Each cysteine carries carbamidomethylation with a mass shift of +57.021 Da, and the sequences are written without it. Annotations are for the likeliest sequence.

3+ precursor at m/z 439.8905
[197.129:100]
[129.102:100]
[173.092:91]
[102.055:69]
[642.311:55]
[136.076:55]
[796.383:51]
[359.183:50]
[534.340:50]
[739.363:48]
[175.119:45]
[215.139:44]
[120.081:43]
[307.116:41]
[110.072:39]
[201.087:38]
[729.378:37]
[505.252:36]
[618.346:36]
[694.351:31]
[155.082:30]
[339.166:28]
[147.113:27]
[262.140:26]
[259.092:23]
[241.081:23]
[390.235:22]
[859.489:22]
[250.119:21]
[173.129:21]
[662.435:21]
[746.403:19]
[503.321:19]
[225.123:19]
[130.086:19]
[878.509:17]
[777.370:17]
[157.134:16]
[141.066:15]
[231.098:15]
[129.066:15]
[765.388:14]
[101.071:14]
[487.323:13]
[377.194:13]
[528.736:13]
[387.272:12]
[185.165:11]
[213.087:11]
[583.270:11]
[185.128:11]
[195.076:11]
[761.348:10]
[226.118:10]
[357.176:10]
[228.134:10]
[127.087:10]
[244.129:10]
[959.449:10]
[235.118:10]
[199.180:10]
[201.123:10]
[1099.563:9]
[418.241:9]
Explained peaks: 147.113 (y1 +K), 262.140 (y2 +D), 390.235 (y3 +K), 503.321 (y4 +I), 618.346 (y5 +D), 746.403 (y6 +Q), 859.489 (y7 +L), 201.087 (b2 +AE), 129.102 (y1-H2O), 130.086 (y1-NH3), 244.129 (y2-H2O), 729.378 (y6-NH3), 1099.563 (y9-H2O), 173.092 (a2), 357.176 (internal LQD), 101.071 (imm Q), 102.055 (imm E)
Putative peptide: AEEELQDIKDK (confidence 99%)
Modifications: none; Chemical formula: C55H92N14O23; Precursor mass error: +2.8 ppm; Intensity explained: 33%; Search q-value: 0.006; Neutral mass: 1316.650 Da; Order not fixed by the main ion series: A1-E2

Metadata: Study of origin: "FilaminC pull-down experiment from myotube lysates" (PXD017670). The study covers Homo sapiens and Mus musculus. Pull-down study testing whether FILIP1 and other myotube proteins bind differently to two filamin C (FLNc) fragments. His-tagged FLNc domains 1-3 and domains 18-21 on Ni-NTA beads were used as bait in lysates of differentiated mouse C2 myotubes, with empty beads as control; one gel band per lane was analysed. Digestion protease: trypsin. Data were collected on Q Exactive. Note that fragments of known charge are reported as if singly charged.